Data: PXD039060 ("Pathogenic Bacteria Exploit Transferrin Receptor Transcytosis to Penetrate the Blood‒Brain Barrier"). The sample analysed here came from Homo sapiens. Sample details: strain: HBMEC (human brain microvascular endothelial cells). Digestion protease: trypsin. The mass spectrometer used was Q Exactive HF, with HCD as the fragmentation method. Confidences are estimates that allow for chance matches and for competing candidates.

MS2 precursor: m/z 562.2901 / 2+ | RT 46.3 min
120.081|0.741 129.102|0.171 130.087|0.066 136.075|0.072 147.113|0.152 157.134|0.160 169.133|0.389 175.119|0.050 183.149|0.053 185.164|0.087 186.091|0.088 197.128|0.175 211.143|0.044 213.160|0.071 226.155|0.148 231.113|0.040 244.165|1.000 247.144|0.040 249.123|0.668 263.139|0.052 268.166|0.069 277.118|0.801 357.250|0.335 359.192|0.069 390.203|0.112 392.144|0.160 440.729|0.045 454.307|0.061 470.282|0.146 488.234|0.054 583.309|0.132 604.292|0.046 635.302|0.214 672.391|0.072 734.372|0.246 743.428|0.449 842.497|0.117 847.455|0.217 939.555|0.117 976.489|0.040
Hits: {"FEIVFEDPK": "99%"}
Modified residues: none; Molecular formula: C54H78N10O16; Backbone bonds with an ion: 8 of 8; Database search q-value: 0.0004; Measured neutral mass: 1122.566 Da; Termini: one end was not made by the enzyme; Residues whose order the peaks leave open: none
Peaks accounted for:
  120.08 imm(F)
  129.10 y1-H2O
  130.09 y1-NH3
  147.11 y1
  185.16 int(IV-CO)
  213.16 int(IV)
  226.16 y2-H2O
  244.17 y2
  247.14 int(VF)
  249.12 a2
  277.12 b2
  359.19 y3
  390.20 b3
  392.14 int(FED)
  488.23 y4
  635.30 y5
  734.37 y6
  847.46 y7
  976.49 y8